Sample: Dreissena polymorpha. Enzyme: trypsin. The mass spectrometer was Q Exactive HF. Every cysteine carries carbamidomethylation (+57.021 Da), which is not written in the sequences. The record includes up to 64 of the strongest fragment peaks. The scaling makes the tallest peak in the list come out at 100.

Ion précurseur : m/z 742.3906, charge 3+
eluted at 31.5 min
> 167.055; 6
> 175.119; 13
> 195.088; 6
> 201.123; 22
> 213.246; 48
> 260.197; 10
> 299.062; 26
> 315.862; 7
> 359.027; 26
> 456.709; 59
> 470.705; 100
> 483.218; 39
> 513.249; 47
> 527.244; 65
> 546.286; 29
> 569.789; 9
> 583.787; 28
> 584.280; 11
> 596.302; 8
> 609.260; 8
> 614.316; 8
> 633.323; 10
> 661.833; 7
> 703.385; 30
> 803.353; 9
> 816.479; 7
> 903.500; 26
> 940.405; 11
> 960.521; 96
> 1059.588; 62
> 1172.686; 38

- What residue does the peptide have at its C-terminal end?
  Arginine, R.

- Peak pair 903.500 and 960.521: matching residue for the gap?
  The distance between the peaks is 57.021, which fits the residue mass of glycine (G), 57.021.

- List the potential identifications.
  DLNHEHGHLLVGSLSQQGKR
Posterior probability: 0.99

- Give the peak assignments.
  175.119: y1 | 195.088: internal-HG | 201.123: a2 | 470.705: b8++ | 527.244: b9++ | 583.787: b10++ | 609.260: b5 | 633.323: b11++ | 661.833: b12++ | 703.385: y6 | 903.500: y8 | 940.405: b8 | 960.521: y9 | 1059.588: y10